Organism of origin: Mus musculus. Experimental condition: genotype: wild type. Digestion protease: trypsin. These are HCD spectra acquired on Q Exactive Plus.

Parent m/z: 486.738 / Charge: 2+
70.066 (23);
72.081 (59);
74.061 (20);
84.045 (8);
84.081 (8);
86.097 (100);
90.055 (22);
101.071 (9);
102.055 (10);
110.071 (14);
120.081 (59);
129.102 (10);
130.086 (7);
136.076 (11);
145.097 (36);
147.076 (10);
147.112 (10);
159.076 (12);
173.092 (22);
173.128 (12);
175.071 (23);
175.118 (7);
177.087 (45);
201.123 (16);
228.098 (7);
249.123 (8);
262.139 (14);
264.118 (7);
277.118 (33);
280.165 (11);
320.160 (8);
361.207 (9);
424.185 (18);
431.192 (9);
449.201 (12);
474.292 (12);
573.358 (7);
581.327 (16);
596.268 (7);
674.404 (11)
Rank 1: TAFEFLSSA (confidence 99%)
Modifications: none
Intensity explained: 67%
Bonds covered: 7 of 8
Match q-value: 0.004
Protein match: Malate dehydrogenase, cytoplasmic (Mdh1, P14152)
Residues: 326-334
Specificity: one end was not made by the enzyme
Order taken from the database: T1-A2
Peaks accounted for: 90.055 y1; 177.087 y2; 264.118 y3; 173.092 b2; 320.160 b3; 449.201 b4; 596.268 b5; 159.076 y2-H2O; 431.192 b4-H2O; 74.061 a1; 145.097 a2; 147.076 int. SS-CO; 173.128 int. LS-CO; 175.071 int. SS; 201.123 int. LS; 249.123 int. FE-CO; 277.118 int. FE; 424.185 int. FEF; 84.045 imm(E-H2O); 86.097 imm(L/I); 102.055 imm(E); 120.081 imm(F)